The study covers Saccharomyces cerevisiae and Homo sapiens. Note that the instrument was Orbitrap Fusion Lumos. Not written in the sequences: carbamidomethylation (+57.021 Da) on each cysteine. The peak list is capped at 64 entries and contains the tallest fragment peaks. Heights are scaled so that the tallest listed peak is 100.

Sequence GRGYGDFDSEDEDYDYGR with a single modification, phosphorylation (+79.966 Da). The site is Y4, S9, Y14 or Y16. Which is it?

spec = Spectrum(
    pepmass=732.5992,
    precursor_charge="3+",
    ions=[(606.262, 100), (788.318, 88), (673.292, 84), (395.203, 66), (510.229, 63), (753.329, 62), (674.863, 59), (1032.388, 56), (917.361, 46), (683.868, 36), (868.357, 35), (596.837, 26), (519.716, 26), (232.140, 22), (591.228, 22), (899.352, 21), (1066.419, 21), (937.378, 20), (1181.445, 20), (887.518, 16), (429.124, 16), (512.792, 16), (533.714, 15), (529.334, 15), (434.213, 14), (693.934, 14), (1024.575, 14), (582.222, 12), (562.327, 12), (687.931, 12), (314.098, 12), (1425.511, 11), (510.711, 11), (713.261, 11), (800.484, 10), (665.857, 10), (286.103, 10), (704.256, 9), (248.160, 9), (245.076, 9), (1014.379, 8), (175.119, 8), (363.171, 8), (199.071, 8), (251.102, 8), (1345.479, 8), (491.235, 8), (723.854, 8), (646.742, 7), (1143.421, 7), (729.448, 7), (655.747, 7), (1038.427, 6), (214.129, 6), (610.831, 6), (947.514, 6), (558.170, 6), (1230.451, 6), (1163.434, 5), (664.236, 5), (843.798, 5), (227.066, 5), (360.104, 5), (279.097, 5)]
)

b6 at 606.262, b7 at 753.329 and b8 at 868.357 will fit S9 but will not fit Y4. Evidence: y5 at 673.292, y6 at 788.318 and y8 at 1032.388. Fits S9. Does not fit Y14. ion(s): y3 at 395.203, y5 at 673.292 and y6 at 788.318 | fits: S9 | does not fit: Y16. GRGYGDFDS(+79.97)EDEDYDYGR, with S9 as the site.

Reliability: 99%
Peak annotations:
b6 606.262
y6 788.318
y5 673.292
y3 395.203
y4 510.229
b7 753.329
y8 1032.388
y7 917.361
b8 868.357
y2 232.140
b11-H3PO4++ 591.228
y7-H2O 899.352
b10-H3PO4 1066.419
b9-H3PO4 937.378
b11-H3PO4 1181.445
b10-H3PO4++ 533.714
b4 434.213
b13-H3PO4 1425.511
b13-H3PO4++ 713.261
ED internal 245.076
y8-H2O 1014.379
y1 175.119
DY-CO internal 251.102
y11-H3PO4 1345.479
b5 491.235
y9-H2O 1143.421
b12-H3PO4++ 655.747
b2 214.129
y10-H3PO4 1230.451
ED-H2O internal 227.066
DED internal 360.104
DY internal 279.097